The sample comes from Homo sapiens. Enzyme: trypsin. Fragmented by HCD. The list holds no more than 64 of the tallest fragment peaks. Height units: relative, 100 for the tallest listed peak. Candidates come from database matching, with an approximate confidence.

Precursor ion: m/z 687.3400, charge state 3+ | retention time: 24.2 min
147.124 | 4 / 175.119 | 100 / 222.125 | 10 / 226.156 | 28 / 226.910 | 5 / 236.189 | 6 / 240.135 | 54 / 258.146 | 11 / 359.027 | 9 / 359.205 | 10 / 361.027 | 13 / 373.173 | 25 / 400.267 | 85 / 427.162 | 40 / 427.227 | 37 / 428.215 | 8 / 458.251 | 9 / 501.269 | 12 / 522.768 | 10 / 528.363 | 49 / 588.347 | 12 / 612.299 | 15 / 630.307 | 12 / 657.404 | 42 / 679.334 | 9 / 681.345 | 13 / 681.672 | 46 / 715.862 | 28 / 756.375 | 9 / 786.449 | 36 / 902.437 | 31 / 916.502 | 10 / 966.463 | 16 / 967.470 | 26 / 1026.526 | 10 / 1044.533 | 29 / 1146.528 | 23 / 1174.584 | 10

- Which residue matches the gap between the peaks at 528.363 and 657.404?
  Gap: 129.041 | Match: glutamate (E) | Residue mass: 129.043

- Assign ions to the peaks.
  175.119 -> y1; 226.156 -> internal-KP; 240.135 -> b2-H2O; 258.146 -> b2; 373.173 -> b3; 400.267 -> y3; 458.251 -> y7++; 501.269 -> b4; 522.768 -> y8++; 528.363 -> y4; 612.299 -> b5-H2O; 630.307 -> b5; 657.404 -> y5; 681.345 -> precursor-H2O+++; 681.672 -> precursor-NH3+++; 715.862 -> y11++; 786.449 -> y6; 966.463 -> y15++; 1026.526 -> y8-H2O; 1044.533 -> y8

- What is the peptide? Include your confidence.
  KEDKEKEEEEEEKPKR (prob. 0.99)

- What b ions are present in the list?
  b2, b3, b4 and b5.

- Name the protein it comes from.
  Caldesmon (CALD1, Q05682), residues 185 to 200.

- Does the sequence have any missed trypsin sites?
  Yes, 4: after K1, K4, K6 and K15.